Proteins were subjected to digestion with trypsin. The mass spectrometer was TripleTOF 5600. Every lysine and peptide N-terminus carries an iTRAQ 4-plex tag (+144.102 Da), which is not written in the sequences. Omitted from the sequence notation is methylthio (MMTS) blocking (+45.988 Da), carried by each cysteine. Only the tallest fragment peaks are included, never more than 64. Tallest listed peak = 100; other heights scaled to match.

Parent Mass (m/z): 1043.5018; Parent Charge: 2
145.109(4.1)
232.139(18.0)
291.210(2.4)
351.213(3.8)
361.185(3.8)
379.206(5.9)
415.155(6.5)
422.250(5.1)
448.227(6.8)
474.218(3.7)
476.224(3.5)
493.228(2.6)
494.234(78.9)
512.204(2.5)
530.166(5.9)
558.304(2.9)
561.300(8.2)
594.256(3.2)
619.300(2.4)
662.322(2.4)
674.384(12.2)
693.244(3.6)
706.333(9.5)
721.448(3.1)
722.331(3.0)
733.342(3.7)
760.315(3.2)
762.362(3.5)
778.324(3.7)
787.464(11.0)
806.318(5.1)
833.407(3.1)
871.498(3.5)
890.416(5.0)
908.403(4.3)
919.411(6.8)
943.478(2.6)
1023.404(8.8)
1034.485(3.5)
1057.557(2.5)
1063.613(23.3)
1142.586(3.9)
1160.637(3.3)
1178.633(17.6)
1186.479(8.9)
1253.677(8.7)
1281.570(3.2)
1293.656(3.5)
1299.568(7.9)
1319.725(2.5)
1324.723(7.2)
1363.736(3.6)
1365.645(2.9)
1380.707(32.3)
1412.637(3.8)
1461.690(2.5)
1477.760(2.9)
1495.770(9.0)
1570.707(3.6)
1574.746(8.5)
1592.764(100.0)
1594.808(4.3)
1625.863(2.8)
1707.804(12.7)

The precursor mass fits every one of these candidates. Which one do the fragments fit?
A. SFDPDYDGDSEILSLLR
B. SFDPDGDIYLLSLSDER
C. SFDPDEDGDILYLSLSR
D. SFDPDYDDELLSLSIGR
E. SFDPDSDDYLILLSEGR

The answer is E. Count the b and y ions that match: 6 for A, 8 for B, 6 for C, 6 for D and 17 for E.

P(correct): 99%
Assigned peaks:
| m/z | ion |
|---|---|
| 145.109 | cleaved tag |
| 232.139 | b1+ |
| 351.213 | a2+ |
| 361.185 | y3+ |
| 379.206 | b2+ |
| 476.224 | b3-H2O+ |
| 494.234 | b3+ |
| 561.300 | y5+ |
| 674.384 | y6+ |
| 787.464 | y7+ |
| 919.411 | y16-NH3++ |
| 1023.404 | b8+ |
| 1034.485 | p-H2O++ |
| 1063.613 | y9+ |
| 1160.637 | y10-H2O+ |
| 1178.633 | y10+ |
| 1186.479 | b9+ |
| 1293.656 | y11+ |
| 1299.568 | b10+ |
| 1380.707 | y12+ |
| 1412.637 | b11+ |
| 1574.746 | y14-H2O+ |
| 1592.764 | y14+ |
| 1707.804 | y15+ |